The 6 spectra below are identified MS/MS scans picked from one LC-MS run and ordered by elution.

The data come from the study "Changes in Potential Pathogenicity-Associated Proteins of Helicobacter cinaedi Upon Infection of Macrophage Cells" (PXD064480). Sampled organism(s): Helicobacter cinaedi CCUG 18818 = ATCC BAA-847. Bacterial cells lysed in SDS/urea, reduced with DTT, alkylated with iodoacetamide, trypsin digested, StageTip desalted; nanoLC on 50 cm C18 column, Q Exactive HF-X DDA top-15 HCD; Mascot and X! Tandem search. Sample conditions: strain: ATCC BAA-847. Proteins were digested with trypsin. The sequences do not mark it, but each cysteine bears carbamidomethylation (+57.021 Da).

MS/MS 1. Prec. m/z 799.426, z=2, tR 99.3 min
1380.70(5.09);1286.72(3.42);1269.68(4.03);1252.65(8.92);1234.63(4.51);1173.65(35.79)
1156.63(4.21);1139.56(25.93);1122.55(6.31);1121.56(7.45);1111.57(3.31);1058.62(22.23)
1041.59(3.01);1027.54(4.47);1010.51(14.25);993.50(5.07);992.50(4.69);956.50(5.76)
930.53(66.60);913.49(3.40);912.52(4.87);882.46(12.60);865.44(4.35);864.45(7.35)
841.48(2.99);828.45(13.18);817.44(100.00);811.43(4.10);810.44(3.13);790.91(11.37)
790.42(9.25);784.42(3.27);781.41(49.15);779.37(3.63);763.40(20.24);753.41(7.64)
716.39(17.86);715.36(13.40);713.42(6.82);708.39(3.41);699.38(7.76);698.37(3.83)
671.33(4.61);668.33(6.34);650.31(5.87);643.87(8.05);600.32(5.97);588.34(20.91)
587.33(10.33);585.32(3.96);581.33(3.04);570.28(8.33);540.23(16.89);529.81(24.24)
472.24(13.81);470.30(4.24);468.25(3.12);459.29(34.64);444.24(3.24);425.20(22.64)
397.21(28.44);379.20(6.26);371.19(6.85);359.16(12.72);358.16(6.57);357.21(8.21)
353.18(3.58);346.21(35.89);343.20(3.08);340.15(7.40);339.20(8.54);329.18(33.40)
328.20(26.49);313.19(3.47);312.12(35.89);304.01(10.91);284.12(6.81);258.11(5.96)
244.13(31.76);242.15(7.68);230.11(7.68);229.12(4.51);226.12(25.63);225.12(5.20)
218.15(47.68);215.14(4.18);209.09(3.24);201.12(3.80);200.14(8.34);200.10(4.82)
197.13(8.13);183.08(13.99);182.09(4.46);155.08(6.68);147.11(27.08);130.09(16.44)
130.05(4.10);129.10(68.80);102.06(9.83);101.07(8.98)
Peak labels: 101.07 is Imm-Q | 102.06 is Imm-E | 129.10 is y1-H2O+ | 130.09 is y1-NH3+ | 147.11 is y1+ | 155.08 is a2+ | 183.08 is b2+ | 197.13 is internal-IT-H2O | 200.10 is internal-QA | 200.14 is y2-H2O+ | 201.12 is y2-NH3+ | 215.14 is internal-IT | 218.15 is y2+ | 229.12 is internal-ID | 230.11 is internal-TQ | 242.15 is internal-IQ | 244.13 is internal-DK | 258.11 is internal-QE | 284.12 is a3+ | 312.12 is b3+ | 313.19 is internal-IQA | 328.20 is y3-H2O+ | 329.18 is y3-NH3+ | 340.15 is internal-EID-H2O | 343.20 is internal-ITQ | 346.21 is y3+ | 353.18 is internal-QEI-H2O | 357.21 is internal-IDK | 358.16 is internal-EID | 359.16 is internal-TQE | 371.19 is internal-QEI | 397.21 is a4+ | 425.20 is b4+ | 459.29 is y4+ | 472.24 is internal-ITQE | 529.81 is y9++ | 540.23 is b5+ | 570.28 is b10++ | 587.33 is y10++ | 588.34 is y5+ | 643.87 is y11++ | 650.31 is b6-H2O+ | 668.33 is b6+ | 708.39 is y12++ | 716.39 is y6+ | 753.41 is a7+ | 763.40 is b7-H2O+ | 781.41 is b7+ | 790.42 is prec-H2O++ | 790.91 is prec-NH3++ | 817.44 is y7+ | 864.45 is b8-H2O+ | 882.46 is b8+ | 912.52 is y8-H2O+ | 930.53 is y8+ | 992.50 is b9-H2O+ | 993.50 is b9-H2O+ isotope | 1010.51 is b9+ | 1041.59 is y9-NH3+ | 1058.62 is y9+ | 1111.57 is a10+ | 1139.56 is b10+ | 1156.63 is y10-NH3+ | 1173.65 is y10+ | 1234.63 is b11-H2O+ | 1252.65 is b11+ | 1286.72 is y11+ | 1380.70 is b12+
Sequence: [Gln->pyro-Glu]-QAEIDKITQEIQAK
P(correct): 0.99
Elemental formula: C69H116N18O25; Residues whose order the peaks leave open: Q1-A2

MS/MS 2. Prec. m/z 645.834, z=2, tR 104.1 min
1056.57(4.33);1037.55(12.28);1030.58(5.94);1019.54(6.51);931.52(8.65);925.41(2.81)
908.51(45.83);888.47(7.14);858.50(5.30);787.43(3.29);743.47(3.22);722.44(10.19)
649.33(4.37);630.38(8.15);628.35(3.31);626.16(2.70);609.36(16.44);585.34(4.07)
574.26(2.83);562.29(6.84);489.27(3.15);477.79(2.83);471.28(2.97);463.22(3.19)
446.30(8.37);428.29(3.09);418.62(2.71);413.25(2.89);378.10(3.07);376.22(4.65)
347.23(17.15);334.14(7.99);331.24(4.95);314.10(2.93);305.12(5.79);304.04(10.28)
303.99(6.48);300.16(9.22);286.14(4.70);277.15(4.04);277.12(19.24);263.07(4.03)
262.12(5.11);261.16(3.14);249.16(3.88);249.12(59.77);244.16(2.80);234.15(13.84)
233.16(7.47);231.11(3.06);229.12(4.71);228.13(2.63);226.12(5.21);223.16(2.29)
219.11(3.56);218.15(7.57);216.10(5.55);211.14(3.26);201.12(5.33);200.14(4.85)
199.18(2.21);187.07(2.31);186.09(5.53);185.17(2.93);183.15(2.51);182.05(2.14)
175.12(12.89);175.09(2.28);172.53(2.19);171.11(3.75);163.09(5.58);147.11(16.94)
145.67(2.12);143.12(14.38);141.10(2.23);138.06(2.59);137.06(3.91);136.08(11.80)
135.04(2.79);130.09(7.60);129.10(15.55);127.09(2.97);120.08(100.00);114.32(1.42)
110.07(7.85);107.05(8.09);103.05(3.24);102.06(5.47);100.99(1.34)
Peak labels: 102.06 is Imm-E | 129.10 is y1-H2O+ | 130.09 is y1-NH3+ | 143.12 is a2+ | 147.11 is y1+ | 171.11 is b2+ | 200.14 is y2-H2O+ | 201.12 is y2-NH3+ | 218.15 is y2+ | 286.14 is b3+ | 331.24 is y3+ | 630.38 is y6+ | 743.47 is y7+ | 858.50 is y8+
Sequence: GIDM[Oxidation]DIAEVIAK
P(correct): 0.90
Elemental formula: C55H95N13O20S; Residues whose order the peaks leave open: G1-I2, A7-V9

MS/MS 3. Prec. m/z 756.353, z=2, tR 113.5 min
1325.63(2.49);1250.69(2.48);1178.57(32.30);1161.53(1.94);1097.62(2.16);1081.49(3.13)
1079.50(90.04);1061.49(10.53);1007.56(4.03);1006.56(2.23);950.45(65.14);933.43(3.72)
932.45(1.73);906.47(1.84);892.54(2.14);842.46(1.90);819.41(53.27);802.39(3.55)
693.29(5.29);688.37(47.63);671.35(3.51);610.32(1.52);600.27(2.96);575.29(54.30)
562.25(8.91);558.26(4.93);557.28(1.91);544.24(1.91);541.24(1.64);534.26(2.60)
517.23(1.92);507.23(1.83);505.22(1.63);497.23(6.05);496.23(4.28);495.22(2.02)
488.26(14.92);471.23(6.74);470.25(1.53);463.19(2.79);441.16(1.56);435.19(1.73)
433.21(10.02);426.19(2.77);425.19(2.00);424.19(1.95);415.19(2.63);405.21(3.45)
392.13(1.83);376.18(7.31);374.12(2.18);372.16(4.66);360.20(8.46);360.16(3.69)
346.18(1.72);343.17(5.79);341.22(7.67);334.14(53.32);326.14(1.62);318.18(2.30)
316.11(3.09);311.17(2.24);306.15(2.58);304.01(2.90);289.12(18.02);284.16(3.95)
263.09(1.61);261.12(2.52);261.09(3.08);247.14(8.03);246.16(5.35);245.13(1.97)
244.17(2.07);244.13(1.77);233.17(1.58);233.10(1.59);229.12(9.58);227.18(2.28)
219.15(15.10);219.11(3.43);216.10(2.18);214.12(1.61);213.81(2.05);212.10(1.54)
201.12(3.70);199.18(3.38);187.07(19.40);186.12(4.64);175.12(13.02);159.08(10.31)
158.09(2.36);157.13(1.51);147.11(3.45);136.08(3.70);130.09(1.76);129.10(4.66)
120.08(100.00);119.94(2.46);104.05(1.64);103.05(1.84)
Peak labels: 104.05 is Imm-M | 120.08 is Imm-F | 158.09 is y1-NH3+ | 159.08 is a2+ | 175.12 is y1+ | 187.07 is b2+ | 201.12 is internal-LS | 216.10 is internal-SQ | 219.11 is internal-AF | 219.15 is internal-FV-CO | 229.12 is internal-VE | 233.10 is internal-EM-CO | 245.13 is internal-ML | 246.16 is y2+ | 247.14 is internal-FV | 261.09 is internal-EM | 263.09 is internal-MM | 306.15 is a3+ | 318.18 is internal-AFV | 334.14 is b3+ | 343.17 is y3-NH3+ | 360.16 is internal-VEM | 360.20 is y3+ | 374.12 is internal-EMM-H2O | 376.18 is internal-FVE | 392.13 is internal-EMM | 405.21 is a4+ | 433.21 is b4+ | 470.25 is y4-H2O+ | 471.23 is y4-NH3+ | 488.26 is y4+ | 507.23 is internal-FVEM | 534.26 is a5+ | 544.24 is b5-H2O+ | 557.28 is y5-H2O+ | 558.26 is y5-NH3+ | 562.25 is b5+ | 575.29 is y5+ | 671.35 is y6-NH3+ | 688.37 is y6+ | 693.29 is b6+ | 802.39 is y7-NH3+ | 819.41 is y7+ | 932.45 is y8-H2O+ | 933.43 is y8-NH3+ | 950.45 is y8+ | 1061.49 is y9-H2O+ | 1079.50 is y9+ | 1161.53 is y10-NH3+ | 1178.57 is y10+ | 1325.63 is y11+
Sequence: DAFVEMMLSQNAR
P(correct): 0.99
Elemental formula: C63H102N18O21S2; Residues whose order the peaks leave open: D1-A2

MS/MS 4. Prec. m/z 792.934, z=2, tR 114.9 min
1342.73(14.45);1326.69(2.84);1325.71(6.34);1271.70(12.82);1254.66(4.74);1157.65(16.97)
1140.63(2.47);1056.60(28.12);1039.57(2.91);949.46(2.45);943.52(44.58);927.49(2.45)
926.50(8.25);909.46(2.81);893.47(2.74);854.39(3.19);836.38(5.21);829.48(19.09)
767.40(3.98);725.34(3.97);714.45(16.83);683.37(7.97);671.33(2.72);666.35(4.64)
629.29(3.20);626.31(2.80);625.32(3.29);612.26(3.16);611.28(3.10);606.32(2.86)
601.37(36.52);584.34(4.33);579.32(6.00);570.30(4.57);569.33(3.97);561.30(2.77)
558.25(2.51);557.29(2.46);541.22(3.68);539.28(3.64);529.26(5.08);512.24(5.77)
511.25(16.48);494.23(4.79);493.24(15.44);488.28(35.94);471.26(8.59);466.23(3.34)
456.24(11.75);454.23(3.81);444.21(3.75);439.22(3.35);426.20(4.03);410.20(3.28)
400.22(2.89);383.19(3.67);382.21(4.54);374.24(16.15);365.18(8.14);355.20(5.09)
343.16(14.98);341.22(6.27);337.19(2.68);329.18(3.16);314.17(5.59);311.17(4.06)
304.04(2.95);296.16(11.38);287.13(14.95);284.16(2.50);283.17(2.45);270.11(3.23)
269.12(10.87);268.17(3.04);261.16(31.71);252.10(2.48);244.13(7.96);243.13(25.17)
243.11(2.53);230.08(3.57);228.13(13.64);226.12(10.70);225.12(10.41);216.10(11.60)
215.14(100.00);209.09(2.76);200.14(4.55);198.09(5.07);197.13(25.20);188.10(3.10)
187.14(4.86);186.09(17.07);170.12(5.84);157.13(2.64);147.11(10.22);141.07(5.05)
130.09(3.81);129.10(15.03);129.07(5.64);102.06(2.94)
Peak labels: 102.06 is a1+ | 129.10 is y1-H2O+ | 130.09 is y1-NH3+ | 147.11 is y1+ | 186.09 is internal-AN | 188.10 is internal-NT-CO | 198.09 is internal-NT-H2O | 200.14 is internal-LN-CO | 215.14 is a2+ | 216.10 is internal-NT | 225.12 is b2-H2O+ | 228.13 is internal-LN | 230.08 is internal-ND | 243.13 is b2+ | 244.13 is y2-NH3+ | 261.16 is y2+ | 269.12 is internal-ANT-H2O | 287.13 is internal-ANT | 296.16 is b3-H2O+ | 311.17 is internal-NTL-H2O | 314.17 is b3+ | 329.18 is internal-NTL | 341.22 is internal-ILN | 343.16 is internal-LND | 374.24 is y3+ | 400.22 is internal-IANT | 410.20 is b4-H2O+ | 444.21 is internal-TLND | 456.24 is internal-LNDI | 471.26 is y4-NH3+ | 488.28 is y4+ | 511.25 is b5-H2O+ | 512.24 is b5-NH3+ | 529.26 is b5+ | 584.34 is y5-NH3+ | 601.37 is y5+ | 625.32 is b6-NH3+ | 714.45 is y6+ | 829.48 is y7+ | 854.39 is b8-NH3+ | 926.50 is y8-NH3+ | 943.52 is y8+ | 1039.57 is y9-NH3+ | 1056.60 is y9+ | 1140.63 is y10-NH3+ | 1157.65 is y10+ | 1254.66 is y11-NH3+ | 1271.70 is y11+ | 1325.71 is y12-NH3+ | 1342.73 is y12+
Sequence: EIANTLNDILNLNK
P(correct): 0.99
Elemental formula: C68H117N19O24; Residues whose order the peaks leave open: E1-I2

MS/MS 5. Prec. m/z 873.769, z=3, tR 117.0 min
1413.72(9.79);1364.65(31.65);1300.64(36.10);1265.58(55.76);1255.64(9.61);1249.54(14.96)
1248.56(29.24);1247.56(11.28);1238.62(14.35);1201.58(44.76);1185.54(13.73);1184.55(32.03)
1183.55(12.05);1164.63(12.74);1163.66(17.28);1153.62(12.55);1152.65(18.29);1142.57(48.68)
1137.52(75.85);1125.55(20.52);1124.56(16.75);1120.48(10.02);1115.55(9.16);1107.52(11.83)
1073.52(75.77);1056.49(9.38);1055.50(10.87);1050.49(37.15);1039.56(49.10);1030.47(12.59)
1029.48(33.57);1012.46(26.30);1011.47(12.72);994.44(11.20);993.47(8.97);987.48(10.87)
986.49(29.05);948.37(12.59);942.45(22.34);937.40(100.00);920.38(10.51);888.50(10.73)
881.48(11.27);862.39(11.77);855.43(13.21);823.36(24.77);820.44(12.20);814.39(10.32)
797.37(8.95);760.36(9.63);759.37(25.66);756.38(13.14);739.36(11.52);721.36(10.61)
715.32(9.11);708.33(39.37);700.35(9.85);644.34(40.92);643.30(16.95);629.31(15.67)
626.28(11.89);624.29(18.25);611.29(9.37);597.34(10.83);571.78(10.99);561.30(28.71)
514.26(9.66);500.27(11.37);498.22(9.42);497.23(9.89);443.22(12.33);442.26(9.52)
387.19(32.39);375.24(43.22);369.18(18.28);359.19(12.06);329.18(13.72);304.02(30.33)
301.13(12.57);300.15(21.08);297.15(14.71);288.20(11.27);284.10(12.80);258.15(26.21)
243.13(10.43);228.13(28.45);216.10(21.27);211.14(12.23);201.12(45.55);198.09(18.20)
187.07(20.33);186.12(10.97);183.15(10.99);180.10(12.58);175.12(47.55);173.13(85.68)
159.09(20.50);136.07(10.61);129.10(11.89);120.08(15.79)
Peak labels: 173.13 is a2+ | 175.12 is y1+ | 187.07 is internal-GE | 198.09 is internal-NT-H2O | 201.12 is b2+ | 216.10 is internal-NT | 228.13 is internal-NL | 243.13 is internal-EI | 258.15 is b3+ | 288.20 is y2+ | 300.15 is internal-LGE | 329.18 is internal-TNL | 359.19 is a4+ | 369.18 is b4-H2O+ | 375.24 is y3+ | 387.19 is b4+ | 442.26 is internal-TNLL | 443.22 is internal-NTNL | 500.27 is b5+ | 561.30 is y5+ | 611.29 is b6-H2O+ | 624.29 is y11-H2O++ | 629.31 is b6+ | 644.34 is y6-CH4SO+ | 700.35 is b7+ | 708.33 is y6+ | 739.36 is y13++ | 759.37 is y7-CH4SO+ | 797.37 is b8-NH3+ | 814.39 is b8+ | 823.36 is y7+ | 920.38 is y8-NH3+ | 937.40 is y8+ | 986.49 is y9-CH4SO+ | 987.48 is y18-NH3++ | 1011.47 is b10-H2O+ | 1012.46 is b10-NH3+ | 1029.48 is b10+ | 1050.49 is y9+ | 1073.52 is y10-CH4SO+ | 1120.48 is y10-NH3+ | 1124.56 is b11-H2O+ | 1125.55 is b11-NH3+ | 1137.52 is y10+ | 1142.57 is b11+ | 1201.58 is y22-NH3++ | 1238.62 is b12-NH3+ | 1247.56 is y11-H2O+ | 1248.56 is y11-NH3+ | 1255.64 is b12+ | 1265.58 is y11+ | 1300.64 is y12-CH4SO+ | 1364.65 is y12+
Sequence: SLGEIEANTNLLVQSINDM[Oxidation]GESIR
P(correct): 0.99
Elemental formula: C108H183N31O42S; Residues whose order the peaks leave open: S1-L2, T9-N10, G20-E21

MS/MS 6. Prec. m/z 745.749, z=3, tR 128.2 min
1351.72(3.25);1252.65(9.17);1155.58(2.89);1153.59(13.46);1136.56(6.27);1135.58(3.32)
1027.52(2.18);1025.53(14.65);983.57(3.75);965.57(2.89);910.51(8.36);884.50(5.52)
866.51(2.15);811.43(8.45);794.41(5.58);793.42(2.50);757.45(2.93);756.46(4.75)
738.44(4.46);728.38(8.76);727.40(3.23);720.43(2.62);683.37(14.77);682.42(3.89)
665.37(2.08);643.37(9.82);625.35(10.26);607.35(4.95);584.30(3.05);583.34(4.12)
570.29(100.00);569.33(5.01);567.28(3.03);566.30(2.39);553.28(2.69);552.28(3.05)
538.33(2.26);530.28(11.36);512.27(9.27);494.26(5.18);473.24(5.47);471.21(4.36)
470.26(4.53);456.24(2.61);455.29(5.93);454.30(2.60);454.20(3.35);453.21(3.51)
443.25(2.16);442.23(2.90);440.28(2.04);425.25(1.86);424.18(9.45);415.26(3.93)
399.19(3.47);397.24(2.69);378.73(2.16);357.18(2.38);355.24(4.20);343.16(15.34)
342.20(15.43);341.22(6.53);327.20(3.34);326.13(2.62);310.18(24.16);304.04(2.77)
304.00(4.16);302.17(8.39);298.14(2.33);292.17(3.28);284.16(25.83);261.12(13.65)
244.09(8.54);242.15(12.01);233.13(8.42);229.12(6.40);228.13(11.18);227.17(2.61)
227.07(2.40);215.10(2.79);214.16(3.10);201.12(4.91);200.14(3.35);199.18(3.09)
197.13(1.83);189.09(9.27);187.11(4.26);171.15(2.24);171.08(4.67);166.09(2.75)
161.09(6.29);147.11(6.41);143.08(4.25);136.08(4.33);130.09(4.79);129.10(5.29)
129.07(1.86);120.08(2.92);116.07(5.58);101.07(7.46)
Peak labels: 101.07 is Imm-Q | 129.10 is y1-H2O+ | 130.09 is y1-NH3+ | 136.08 is Imm-Y | 147.11 is y1+ | 161.09 is a2+ | 171.08 is b2-H2O+ | 187.11 is internal-DV-CO | 189.09 is b2+ | 199.18 is internal-IL-CO | 200.14 is internal-QV-CO | 201.12 is internal-LD-CO | 214.16 is internal-LQ-CO | 215.10 is internal-DV | 227.17 is internal-IL | 228.13 is internal-QV | 229.12 is internal-LD | 233.13 is internal-PY-CO | 242.15 is internal-LQ | 244.09 is internal-QD | 261.12 is internal-PY | 284.16 is b3-H2O+ | 292.17 is y2-H2O+ | 302.17 is b3+ | 310.18 is y2+ | 327.20 is internal-QVV | 341.22 is internal-LQV | 342.20 is internal-ILD | 343.16 is internal-VQD | 355.24 is internal-ILQ | 397.24 is b4-H2O+ | 415.26 is b4+ | 424.18 is internal-PYY | 440.28 is internal-LQVV | 442.23 is internal-VVQD | 454.30 is internal-ILQV | 455.29 is internal-ILDI | 456.24 is internal-DVQI | 470.26 is internal-DILQ | 473.24 is y3+ | 512.27 is b5-H2O+ | 530.28 is b5+ | 552.28 is y4-H2O+ | 570.29 is y4+ | 625.35 is b6-H2O+ | 643.37 is b6+ | 683.37 is y5+ | 738.44 is b7-H2O+ | 756.46 is b7+ | 794.41 is y6-NH3+ | 811.43 is y6+ | 866.51 is b8-H2O+ | 884.50 is b8+ | 910.51 is y7+ | 965.57 is b9-H2O+ | 983.57 is b9+ | 1025.53 is y8+ | 1135.58 is y9-H2O+ | 1136.56 is y9-NH3+ | 1153.59 is y9+ | 1252.65 is y10+ | 1351.72 is y11+
Sequence: STILDILQVVQDVQIPYYK
P(correct): 0.99
Elemental formula: C104H167N23O31; Residues whose order the peaks leave open: S1-T2